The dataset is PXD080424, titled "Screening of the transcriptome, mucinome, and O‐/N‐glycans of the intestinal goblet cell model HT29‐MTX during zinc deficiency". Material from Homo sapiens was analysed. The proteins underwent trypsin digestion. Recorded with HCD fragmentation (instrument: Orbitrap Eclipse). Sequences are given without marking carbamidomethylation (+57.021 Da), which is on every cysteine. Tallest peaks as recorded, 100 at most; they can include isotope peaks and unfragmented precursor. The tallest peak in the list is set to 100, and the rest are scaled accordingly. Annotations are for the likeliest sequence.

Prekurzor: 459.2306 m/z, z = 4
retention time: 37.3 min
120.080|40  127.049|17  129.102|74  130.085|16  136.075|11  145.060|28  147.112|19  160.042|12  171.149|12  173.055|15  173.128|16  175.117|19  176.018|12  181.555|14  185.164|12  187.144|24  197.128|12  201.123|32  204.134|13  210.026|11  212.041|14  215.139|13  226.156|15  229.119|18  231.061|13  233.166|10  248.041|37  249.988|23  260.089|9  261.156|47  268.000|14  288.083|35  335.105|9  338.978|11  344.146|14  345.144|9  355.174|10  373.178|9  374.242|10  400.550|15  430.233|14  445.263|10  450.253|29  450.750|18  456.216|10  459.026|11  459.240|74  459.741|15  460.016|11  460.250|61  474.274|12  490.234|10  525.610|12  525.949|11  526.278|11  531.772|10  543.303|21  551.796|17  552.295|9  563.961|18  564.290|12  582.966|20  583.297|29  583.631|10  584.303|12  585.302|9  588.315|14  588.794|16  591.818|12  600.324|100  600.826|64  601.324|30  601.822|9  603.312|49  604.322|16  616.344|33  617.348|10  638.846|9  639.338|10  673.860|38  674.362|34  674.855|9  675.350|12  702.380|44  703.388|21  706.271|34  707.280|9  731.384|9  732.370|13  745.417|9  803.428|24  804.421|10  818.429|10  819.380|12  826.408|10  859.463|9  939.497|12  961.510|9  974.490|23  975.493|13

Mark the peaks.
147.11 -> y1, 204.13 -> y2, 261.16 -> y3, 374.24 -> y4, 616.34 -> y7, 859.46 -> y9, 430.23 -> y9++, 974.49 -> y10, 551.80 -> y11++, 600.32 -> y12++, 400.55 -> y12+++, 673.86 -> y13++, 525.61 -> y15+++, 563.96 -> y16+++, 582.97 -> y17+++, 145.06 -> b2, 260.09 -> b3, 129.10 -> y1-H2O, 130.09 -> y1-NH3, 591.82 -> y12-NH3++, 127.05 -> b2-H2O, 288.08 -> internal GDD, 344.15 -> internal DDL, 584.30 -> internal PKDDK, 120.08 -> F immonium, 525.95 -> y15+++ isotope, 526.28 -> y15+++ 2nd isotope, 552.30 -> y11++ isotope, 583.30 -> y17+++ isotope, 583.63 -> y17+++ 2nd isotope, 585.30 -> internal PKDDK isotope, 600.83 -> y12++ isotope, 601.32 -> y12++ 2nd isotope, 601.82 -> y12++ 3rd isotope, 617.35 -> y7 isotope, 674.36 -> y13++ isotope, 975.49 -> y10 isotope

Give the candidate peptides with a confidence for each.
1. SGDDLFPKDDKGNAIGGK, probability 99%

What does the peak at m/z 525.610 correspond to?
The peak at m/z 525.610 is y15+++: the last 15 residues (DLFPKDDKGNAIGGK), charge 3+.

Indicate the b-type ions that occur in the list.
b2 and b3.

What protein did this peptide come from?
Aldo-keto reductase family 1 member B10 (AKR1B10, O60218), residues 118 to 135.